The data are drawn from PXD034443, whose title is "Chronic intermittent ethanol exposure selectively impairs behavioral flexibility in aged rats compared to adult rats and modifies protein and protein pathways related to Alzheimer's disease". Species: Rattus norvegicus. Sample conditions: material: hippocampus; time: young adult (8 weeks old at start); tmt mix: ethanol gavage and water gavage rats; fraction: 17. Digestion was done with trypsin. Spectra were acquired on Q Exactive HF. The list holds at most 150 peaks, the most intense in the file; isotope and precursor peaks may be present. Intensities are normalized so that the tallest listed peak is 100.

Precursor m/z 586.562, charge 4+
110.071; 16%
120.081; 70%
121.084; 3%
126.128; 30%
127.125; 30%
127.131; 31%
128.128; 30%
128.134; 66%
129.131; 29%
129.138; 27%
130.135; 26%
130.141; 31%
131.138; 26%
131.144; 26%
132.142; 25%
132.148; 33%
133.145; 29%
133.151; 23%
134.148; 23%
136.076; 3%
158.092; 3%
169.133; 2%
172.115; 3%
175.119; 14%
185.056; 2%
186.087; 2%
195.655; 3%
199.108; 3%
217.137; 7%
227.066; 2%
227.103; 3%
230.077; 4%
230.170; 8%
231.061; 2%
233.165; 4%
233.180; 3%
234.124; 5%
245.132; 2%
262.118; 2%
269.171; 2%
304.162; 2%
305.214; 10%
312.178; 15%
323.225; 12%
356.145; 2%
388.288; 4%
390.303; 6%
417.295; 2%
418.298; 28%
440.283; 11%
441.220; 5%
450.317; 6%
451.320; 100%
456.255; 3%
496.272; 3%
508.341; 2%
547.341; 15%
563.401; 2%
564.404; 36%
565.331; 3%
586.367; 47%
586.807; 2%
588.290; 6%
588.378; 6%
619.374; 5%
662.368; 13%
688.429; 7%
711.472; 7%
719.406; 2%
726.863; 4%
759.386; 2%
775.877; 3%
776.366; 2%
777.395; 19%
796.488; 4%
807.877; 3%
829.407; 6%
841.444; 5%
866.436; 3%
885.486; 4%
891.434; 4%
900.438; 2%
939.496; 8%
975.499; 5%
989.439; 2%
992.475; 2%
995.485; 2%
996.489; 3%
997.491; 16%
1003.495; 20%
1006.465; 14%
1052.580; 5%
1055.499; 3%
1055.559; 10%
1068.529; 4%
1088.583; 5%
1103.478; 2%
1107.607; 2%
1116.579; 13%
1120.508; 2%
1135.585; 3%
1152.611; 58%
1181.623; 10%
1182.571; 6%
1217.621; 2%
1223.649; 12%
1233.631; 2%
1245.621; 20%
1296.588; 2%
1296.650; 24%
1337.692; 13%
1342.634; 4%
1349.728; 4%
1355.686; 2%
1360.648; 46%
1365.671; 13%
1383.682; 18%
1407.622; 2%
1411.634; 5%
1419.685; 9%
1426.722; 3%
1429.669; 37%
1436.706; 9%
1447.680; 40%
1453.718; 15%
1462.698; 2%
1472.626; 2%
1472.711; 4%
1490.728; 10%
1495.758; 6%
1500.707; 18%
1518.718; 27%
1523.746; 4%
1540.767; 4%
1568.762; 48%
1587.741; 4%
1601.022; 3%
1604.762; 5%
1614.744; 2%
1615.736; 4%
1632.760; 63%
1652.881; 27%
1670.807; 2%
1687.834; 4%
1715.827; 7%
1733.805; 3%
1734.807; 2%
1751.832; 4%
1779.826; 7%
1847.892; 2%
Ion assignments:
  451.320 y1 +K(+304.21)
  564.404 y2 +I
  711.472 y3 +F
  719.406 b3 +(+304.21)-REE
  866.436 b4 +M(+15.99)
  1003.495 b5 +H
  1116.579 b6 +L
  1245.621 b7 +E
  1360.648 b8 +D
  1447.680 b9 +S
  1518.718 b10 +A
  1632.760 b11 +N
  1779.826 b12 +F
  939.496 b5-CH4SO
  1052.580 b6-CH4SO
  1181.623 b7-CH4SO
  1296.650 b8-CH4SO
  1342.634 b8-H2O
  1383.682 b9-CH4SO
  1429.669 b9-H2O
  1500.707 b10-H2O
  1568.762 b11-CH4SO
  1614.744 b11-H2O
  1615.736 b11-NH3
  807.877 b11-H2O++
  1715.827 b12-CH4SO
  975.499 a5
  1088.583 a6
  1217.621 a7
  1419.685 a9
  1490.728 a10
  1604.762 a11
  1751.832 a12
  158.092 int AN-CO
  186.087 int AN
  234.124 int NF-CO
  262.118 int NF
  110.071 imm H
  120.081 imm F
  305.214 tag ion
  126.128 reporter
  127.125 reporter
  127.131 reporter
  128.128 reporter
  128.134 reporter
  129.131 reporter
  129.138 reporter
  130.135 reporter
  130.141 reporter
  131.138 reporter
  131.144 reporter
  132.142 reporter
  132.148 reporter
  133.145 reporter
  133.151 reporter
  134.148 reporter
  121.084 imm F isotope
Candidates, best first:
- (+304.21)-REEM(+15.99)HLEDSANFIK(+304.21) (confidence 0.99)
PTMs: a TMTpro tag on the N-terminus, oxidation on M4 and a TMTpro tag on K14; Formula: C89[13C]14H165N23[15N]4O32S; Calculated mass: 2342.2186 Da; Explained intensity: 67%; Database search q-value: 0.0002; Precursor neutral mass: 2342.219 Da